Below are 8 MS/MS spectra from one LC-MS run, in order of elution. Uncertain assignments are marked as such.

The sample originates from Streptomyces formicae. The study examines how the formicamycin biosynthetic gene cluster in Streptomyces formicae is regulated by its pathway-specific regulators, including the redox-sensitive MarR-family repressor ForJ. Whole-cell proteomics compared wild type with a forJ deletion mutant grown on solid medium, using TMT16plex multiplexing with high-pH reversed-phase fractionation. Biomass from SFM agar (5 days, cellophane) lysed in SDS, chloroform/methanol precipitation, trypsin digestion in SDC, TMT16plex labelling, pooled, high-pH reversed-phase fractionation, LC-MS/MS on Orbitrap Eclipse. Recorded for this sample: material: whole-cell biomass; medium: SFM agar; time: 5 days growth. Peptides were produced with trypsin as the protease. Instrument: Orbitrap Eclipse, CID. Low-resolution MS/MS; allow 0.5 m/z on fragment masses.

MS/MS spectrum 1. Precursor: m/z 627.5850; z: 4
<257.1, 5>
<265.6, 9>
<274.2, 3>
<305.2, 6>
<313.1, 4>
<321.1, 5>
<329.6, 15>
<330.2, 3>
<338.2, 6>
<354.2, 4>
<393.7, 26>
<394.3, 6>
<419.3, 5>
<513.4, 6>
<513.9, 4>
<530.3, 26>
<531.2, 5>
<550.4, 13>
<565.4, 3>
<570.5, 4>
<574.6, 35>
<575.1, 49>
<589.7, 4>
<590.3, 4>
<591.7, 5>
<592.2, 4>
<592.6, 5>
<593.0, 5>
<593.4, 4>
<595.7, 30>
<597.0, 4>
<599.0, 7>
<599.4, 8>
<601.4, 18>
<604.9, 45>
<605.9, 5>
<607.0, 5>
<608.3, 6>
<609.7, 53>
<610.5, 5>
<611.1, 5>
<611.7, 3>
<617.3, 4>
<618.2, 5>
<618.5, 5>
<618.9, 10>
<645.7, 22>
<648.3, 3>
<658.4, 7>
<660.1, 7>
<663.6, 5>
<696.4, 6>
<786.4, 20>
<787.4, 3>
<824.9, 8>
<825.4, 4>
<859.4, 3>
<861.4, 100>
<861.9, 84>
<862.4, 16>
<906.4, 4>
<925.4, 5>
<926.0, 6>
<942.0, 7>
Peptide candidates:
  (+304.21)-PQQQPQQRPQQYAPQQPR, 90%
Formula: C102[13C]7H172N34[15N]2O32; Backbone bonds with an ion: 6 of 17; Species: Streptomyces formicae
Assignments:
265.6,b(2)++
329.6,b(3)++
393.7,b(4)++
530.3,b(2)+
531.2,b(2)+ M+1
575.1,y(14)+++
607.0,y(10)++
658.4,b(3)+
696.4,y(6)+
786.4,b(4)+
787.4,b(4)+ M+1
824.9,b(11)++
859.4,y(7)+
861.4,y(14)++

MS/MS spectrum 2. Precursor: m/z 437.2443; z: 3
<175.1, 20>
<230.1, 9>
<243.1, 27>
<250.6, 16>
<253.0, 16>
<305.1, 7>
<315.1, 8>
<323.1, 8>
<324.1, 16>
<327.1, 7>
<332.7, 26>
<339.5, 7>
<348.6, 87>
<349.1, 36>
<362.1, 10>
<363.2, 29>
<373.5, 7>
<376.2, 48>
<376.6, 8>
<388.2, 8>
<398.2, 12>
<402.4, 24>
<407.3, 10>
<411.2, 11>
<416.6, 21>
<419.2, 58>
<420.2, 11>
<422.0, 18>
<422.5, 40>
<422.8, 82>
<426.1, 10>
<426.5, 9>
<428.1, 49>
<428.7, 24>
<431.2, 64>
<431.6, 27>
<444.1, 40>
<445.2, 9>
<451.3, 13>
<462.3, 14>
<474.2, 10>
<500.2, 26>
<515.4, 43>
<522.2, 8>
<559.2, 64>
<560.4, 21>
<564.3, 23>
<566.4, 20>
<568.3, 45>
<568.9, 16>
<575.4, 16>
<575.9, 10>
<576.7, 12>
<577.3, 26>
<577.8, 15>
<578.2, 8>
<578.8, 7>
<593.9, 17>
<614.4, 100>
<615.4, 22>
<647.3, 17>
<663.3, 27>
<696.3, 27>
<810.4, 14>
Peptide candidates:
  (+304.21)-PLVHDGPDR, 90%
Formula: C51[13C]7H93N15[15N]2O17; Backbone bonds with an ion: 7 of 8
Assignments:
175.1,y(1)+
348.6,y(6)++
376.2,b(4)++
398.2,y(7)++
402.4,b(1)+
431.2,p-H2O+++
444.1,y(4)+
445.2,y(4)+ M+1
462.3,b(6)++
515.4,b(2)+
559.2,y(5)+
560.4,y(5)+ M+1
568.3,b(8)++
614.4,b(3)+
615.4,b(3)+ M+1
696.3,y(6)+

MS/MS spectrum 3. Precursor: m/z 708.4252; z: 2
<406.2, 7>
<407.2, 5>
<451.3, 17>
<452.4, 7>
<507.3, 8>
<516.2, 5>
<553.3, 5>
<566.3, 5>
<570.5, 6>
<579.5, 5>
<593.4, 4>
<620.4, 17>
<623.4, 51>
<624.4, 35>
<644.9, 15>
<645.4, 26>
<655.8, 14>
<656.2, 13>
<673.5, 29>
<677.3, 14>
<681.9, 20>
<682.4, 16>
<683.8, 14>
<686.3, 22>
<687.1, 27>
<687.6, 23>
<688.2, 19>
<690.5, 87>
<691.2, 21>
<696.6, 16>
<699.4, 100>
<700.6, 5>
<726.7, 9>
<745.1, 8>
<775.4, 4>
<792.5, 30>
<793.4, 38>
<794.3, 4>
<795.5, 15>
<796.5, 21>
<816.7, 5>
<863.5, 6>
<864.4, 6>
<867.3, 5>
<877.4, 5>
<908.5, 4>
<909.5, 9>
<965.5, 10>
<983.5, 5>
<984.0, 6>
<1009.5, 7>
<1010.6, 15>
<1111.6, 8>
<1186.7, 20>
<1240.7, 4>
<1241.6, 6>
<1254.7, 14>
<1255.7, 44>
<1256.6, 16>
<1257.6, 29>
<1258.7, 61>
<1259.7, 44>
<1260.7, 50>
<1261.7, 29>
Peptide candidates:
  (+304.21)-TTIGDATK(+304.21) isolated at M+1, 99%
Formula: C49[13C]14H109N11[15N]4O20; Backbone bonds with an ion: 7 of 7; Species: Streptomyces formicae
Assignments:
406.2,b(1)+
451.3,y(1)+
452.4,y(1)+ M+1
507.3,b(2)+
620.4,b(3)+
623.4,y(3)+
677.3,b(4)+
792.5,b(5)+
795.5,y(5)+
863.5,b(6)+
908.5,y(6)+
1009.5,y(7)+

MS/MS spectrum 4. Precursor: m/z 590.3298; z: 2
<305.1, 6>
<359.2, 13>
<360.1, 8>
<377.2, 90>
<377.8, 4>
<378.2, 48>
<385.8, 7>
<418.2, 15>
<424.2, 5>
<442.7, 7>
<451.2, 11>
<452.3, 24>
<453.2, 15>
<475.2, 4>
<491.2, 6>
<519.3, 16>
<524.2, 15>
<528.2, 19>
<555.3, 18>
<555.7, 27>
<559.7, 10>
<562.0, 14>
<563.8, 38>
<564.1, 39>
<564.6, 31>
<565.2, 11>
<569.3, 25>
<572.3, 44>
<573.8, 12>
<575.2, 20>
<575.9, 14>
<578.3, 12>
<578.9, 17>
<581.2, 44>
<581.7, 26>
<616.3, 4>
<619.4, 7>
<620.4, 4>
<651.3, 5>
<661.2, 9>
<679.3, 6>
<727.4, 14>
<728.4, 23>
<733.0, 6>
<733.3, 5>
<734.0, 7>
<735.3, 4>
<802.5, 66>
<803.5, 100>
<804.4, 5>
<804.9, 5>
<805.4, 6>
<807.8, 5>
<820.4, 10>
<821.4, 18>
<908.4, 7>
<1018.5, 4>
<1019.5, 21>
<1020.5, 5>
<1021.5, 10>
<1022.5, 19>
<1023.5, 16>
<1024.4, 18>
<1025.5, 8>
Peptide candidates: none found

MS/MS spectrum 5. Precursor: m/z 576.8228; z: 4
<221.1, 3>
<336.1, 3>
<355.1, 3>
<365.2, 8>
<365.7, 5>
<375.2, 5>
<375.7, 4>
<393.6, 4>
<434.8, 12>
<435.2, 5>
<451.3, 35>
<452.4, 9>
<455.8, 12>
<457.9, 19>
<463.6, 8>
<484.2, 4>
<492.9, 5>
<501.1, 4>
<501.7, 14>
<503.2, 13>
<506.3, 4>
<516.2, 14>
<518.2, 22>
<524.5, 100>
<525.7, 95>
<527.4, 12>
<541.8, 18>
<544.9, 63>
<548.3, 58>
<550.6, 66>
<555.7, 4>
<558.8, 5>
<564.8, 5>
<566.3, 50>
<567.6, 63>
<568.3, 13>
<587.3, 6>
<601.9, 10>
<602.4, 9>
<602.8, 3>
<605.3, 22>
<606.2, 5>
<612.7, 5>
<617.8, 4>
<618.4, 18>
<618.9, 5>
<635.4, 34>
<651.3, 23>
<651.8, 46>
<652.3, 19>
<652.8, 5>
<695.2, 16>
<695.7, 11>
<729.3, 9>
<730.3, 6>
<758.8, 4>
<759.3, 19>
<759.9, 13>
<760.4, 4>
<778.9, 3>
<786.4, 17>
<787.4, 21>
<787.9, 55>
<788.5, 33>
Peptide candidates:
  (+304.21)-GRVELGSQAVSQGYDK(+304.21) isolated at M+2, 99%
Formula: C87[13C]14H166N24[15N]4O32; Backbone bonds with an ion: 8 of 15; Species: Streptomyces formicae
Assignments:
451.3,y(1)+
452.4,y(1)+ M+1
457.9,y(5)++
518.2,b(2)+
566.3,y(2)+
601.9,b(9)++
651.8,b(10)++
695.2,b(11)++
729.3,y(3)+
759.3,b(12)++
786.4,y(4)+
787.9,b(13)++

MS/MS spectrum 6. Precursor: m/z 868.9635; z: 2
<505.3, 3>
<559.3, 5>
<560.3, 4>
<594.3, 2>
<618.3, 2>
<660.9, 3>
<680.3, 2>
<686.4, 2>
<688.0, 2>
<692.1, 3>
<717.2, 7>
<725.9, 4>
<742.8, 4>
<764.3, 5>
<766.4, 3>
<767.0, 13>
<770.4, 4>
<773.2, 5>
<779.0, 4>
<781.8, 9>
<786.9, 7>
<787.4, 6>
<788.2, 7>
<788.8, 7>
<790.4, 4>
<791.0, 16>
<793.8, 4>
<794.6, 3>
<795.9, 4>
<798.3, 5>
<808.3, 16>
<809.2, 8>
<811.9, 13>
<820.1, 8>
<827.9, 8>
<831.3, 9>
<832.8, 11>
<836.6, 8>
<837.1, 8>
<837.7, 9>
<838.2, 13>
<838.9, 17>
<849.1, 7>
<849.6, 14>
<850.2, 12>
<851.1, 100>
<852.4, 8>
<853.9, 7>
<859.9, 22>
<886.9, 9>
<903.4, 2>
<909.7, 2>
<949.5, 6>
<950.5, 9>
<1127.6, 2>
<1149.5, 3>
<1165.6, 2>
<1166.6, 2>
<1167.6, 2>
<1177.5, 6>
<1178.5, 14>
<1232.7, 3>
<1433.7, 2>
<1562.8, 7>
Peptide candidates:
  (+304.21)-AEISEDIDEVRR isolated at M+1, 65%
Assignments:
505.3,b(2)+
559.3,y(4)+
618.3,b(3)+
770.4,y(6)-NH3+
781.8,b(11)++
787.4,y(6)+
949.5,b(6)+
1149.5,a(8)+
1177.5,b(8)+

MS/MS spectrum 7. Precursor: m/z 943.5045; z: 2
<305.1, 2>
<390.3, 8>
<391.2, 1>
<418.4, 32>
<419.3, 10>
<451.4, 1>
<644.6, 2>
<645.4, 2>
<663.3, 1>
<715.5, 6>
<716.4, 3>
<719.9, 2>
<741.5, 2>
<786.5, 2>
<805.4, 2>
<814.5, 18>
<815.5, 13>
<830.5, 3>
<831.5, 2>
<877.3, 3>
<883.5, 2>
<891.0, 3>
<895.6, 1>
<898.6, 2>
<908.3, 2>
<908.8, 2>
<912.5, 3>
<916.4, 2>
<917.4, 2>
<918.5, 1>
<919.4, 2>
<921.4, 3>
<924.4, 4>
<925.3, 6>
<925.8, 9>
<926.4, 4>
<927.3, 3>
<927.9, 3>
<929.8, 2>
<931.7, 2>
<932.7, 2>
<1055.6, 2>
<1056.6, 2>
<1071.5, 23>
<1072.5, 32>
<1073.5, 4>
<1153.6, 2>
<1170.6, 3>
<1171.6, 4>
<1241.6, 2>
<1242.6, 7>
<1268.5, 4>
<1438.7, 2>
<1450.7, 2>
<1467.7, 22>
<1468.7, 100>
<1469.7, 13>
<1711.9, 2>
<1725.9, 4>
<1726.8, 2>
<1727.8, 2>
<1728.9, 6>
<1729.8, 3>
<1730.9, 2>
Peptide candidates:
  (+304.21)-IPEAVPGSPGETAAER isolated at M+1, 90%
Formula: C75[13C]7H134N20[15N]2O28; Backbone bonds with an ion: 6 of 15; Species: Streptomyces formicae
Assignments:
390.3,a(1)+
418.4,b(1)+
419.3,b(1)+ M+1
715.5,b(4)+
814.5,b(5)+
830.5,y(8)+
831.5,y(8)+ M+1
917.4,y(9)+
918.5,y(9)+ M+1
1055.6,b(8)+
1056.6,b(8)+ M+1
1071.5,y(11)+
1170.6,y(12)+
1241.6,y(13)+
1450.7,y(15)-NH3+
1467.7,y(15)+

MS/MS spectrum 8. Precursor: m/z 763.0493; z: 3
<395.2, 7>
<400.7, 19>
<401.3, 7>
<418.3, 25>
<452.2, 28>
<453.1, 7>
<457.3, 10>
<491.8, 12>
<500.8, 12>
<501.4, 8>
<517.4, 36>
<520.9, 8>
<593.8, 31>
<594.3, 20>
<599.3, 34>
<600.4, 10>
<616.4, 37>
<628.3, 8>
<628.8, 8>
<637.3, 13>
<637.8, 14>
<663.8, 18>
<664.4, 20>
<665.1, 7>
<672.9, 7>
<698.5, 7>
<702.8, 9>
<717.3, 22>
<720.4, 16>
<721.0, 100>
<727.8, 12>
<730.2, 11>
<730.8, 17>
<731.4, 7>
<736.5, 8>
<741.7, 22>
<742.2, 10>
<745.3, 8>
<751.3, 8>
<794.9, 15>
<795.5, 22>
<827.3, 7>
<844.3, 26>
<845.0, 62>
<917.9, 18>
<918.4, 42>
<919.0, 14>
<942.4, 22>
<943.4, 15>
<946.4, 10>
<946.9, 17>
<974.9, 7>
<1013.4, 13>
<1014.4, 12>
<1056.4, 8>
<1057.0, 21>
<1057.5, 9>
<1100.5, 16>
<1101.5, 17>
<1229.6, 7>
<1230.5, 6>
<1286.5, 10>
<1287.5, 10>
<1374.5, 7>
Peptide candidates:
  (+304.21)-HSTVALSGESADEVFGGYR isolated at M+1, 99%
Formula: C93[13C]7H153N25[15N]2O34; Backbone bonds with an ion: 14 of 18; Species: Streptomyces formicae
Assignments:
395.2,y(3)+
400.7,b(5)++
452.2,y(4)+
453.1,y(4)+ M+1
457.3,b(6)++
500.8,b(7)++
501.4,a(2)+
593.8,b(9)++
599.3,y(5)+
600.4,y(5)+ M+1
628.3,b(10)-H2O++
637.8,b(10)++
663.8,b(11)-H2O++
672.9,b(11)++
698.5,y(6)+
730.8,b(12)++
794.9,b(13)++
827.3,y(7)+
844.3,b(14)++
918.4,b(15)++
942.4,y(8)+
943.4,y(8)+ M+1
946.9,b(16)++
974.9,b(17)++
1013.4,y(9)+
1057.0,b(18)++
1057.5,b(8)+
1100.5,y(10)+
1229.6,y(11)+
1230.5,y(11)+ M+1
1286.5,y(12)+